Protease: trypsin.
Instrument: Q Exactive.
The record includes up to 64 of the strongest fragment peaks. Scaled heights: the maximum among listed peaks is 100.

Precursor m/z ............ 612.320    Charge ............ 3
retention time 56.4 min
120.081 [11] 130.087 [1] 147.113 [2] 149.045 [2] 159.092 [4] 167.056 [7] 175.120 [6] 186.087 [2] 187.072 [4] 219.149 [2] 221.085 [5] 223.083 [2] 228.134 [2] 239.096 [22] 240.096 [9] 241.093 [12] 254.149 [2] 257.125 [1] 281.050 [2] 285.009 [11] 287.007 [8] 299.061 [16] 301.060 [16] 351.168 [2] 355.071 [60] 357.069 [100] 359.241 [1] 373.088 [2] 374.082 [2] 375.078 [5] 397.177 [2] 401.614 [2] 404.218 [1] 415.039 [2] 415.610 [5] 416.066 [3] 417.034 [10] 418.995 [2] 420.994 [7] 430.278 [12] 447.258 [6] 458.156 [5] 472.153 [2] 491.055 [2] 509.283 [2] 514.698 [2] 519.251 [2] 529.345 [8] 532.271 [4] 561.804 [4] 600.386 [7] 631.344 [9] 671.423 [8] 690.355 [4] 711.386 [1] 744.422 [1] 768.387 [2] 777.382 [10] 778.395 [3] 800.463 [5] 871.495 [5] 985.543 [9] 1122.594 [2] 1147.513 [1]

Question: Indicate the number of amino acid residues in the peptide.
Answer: The peptide is 18 residues long.

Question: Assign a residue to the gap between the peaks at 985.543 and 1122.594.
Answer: Here the gap is 137.051, a match for histidine (H) with its residue mass of 137.059.

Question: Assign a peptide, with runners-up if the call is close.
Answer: EGLNADLHNAEAAVALAR
Probability correct: 99%

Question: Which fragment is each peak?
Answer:
y1	175.120
b2	187.072
y3	359.241
b4-NH3	397.177
y4	430.278
y5	529.345
y11++	561.804
y6	600.386
y7	671.423
y14++	711.386
y15++	768.387
y8	800.463
y9	871.495
y10	985.543
y11	1122.594
b11-NH3	1147.513